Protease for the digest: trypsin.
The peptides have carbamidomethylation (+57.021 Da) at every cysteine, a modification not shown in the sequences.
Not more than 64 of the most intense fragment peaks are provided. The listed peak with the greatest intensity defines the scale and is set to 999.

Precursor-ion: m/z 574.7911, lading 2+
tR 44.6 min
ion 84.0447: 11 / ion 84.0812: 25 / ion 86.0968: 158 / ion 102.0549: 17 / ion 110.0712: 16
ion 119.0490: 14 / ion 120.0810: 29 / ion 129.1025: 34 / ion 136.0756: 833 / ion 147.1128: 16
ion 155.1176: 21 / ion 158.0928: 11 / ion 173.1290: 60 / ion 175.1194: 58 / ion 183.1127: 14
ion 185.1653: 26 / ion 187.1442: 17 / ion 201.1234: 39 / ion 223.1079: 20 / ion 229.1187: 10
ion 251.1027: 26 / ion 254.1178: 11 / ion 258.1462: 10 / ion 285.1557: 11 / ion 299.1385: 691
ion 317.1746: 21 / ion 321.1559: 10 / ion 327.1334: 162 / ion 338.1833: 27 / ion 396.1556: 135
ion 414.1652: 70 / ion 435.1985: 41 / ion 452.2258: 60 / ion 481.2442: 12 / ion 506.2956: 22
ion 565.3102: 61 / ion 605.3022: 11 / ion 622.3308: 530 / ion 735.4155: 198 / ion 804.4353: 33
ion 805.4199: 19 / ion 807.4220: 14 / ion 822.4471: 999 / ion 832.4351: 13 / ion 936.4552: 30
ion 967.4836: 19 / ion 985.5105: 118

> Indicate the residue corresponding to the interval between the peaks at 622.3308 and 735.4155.
The two peaks differ by 113.0847; this matches leucine or isoleucine (L/I), residue mass 113.0841.

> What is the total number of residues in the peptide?
It has 9 residues.

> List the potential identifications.
YYSIGINYR, 0.99

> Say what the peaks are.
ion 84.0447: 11 [?] / ion 84.0812: 25 [?] / ion 86.0968: 158 [immonium L/I] / ion 102.0549: 17 [?] / ion 110.0712: 16 [?]
ion 119.0490: 14 [?] / ion 120.0810: 29 [?] / ion 129.1025: 34 [?] / ion 136.0756: 833 [immonium Y] / ion 147.1128: 16 [?]
ion 155.1176: 21 [?] / ion 158.0928: 11 [y1-17] / ion 173.1290: 60 [internal SI-28] / ion 175.1194: 58 [y1] / ion 183.1127: 14 [internal SI-18]
ion 185.1653: 26 [?] / ion 187.1442: 17 [?] / ion 201.1234: 39 [internal SI] / ion 223.1079: 20 [internal YS-28] / ion 229.1187: 10 [?]
ion 251.1027: 26 [internal YS] / ion 254.1178: 11 [?] / ion 258.1462: 10 [internal SIG] / ion 285.1557: 11 [internal GIN] / ion 299.1385: 691 [a2]
ion 317.1746: 21 [?] / ion 321.1559: 10 [y2-17] / ion 327.1334: 162 [b2] / ion 338.1833: 27 [y2] / ion 396.1556: 135 [b3-18]
ion 414.1652: 70 [b3] / ion 435.1985: 41 [y3-17] / ion 452.2258: 60 [y3] / ion 481.2442: 12 [?] / ion 506.2956: 22 [?]
ion 565.3102: 61 [y4] / ion 605.3022: 11 [y5-17] / ion 622.3308: 530 [y5] / ion 735.4155: 198 [y6] / ion 804.4353: 33 [y7-18]
ion 805.4199: 19 [y7-17] / ion 807.4220: 14 [?] / ion 822.4471: 999 [y7] / ion 832.4351: 13 [?] / ion 936.4552: 30 [?]
ion 967.4836: 19 [?] / ion 985.5105: 118 [y8]

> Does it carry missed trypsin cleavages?
Missed cleavages: none.

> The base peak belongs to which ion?
m/z 822.4471 is identified as y7, representing the last 7 residues (SIGINYR), charge 1+.

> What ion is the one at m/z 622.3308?
Ion: y5. m/z: 622.3308. Corresponds to the last 5 residues (GINYR), charge 1+.

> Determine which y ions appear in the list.
y1, y2, y3, y4, y5, y6, y7 and y8.